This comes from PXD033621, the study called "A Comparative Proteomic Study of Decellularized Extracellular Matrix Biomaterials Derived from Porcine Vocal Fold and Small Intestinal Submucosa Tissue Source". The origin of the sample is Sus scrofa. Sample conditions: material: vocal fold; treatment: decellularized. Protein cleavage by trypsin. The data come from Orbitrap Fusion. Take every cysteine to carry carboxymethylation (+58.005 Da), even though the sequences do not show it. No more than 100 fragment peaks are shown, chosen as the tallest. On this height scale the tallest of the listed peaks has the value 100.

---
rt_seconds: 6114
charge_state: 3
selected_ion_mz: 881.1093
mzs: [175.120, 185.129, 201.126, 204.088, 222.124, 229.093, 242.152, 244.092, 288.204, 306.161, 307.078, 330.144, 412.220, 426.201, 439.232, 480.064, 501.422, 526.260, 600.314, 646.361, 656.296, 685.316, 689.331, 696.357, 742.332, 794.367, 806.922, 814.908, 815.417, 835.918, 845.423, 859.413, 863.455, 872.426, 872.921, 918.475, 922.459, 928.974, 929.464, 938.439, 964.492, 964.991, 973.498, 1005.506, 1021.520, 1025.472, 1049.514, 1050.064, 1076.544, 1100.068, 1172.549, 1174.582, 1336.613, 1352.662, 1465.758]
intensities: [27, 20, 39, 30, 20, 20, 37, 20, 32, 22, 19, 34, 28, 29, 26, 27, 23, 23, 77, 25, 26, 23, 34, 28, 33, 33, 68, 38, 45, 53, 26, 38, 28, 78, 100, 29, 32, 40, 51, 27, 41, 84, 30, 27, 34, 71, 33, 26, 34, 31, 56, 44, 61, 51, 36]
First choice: GGNTLTGLALN[+0.9840]YIFENSFKPEAGAR
Confidence: 98%
Close rivals: none in contention
PTMs: deamidation on N11
Molecular formula: C118H181N31O38
Intensity explained: 44%
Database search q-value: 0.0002
Ions assigned: 872.921 y15++ 13C, 964.991 y17++ 13C, 872.426 y15++, 600.314 y6, 1352.662 y12, 815.417 y14++ 13C, 964.492 y17++, 928.974 y16++, 814.908 y14++, 242.152 internal GLA, 1465.758 y13, 1076.544 y10, 1021.520 b19++, 330.144 b4, 1049.514 y19++, 1100.068 y20++, 426.201 b5-NH3, 696.357 b8-H2O, 175.120 y1, 526.260 b6-H2O, 229.093 b3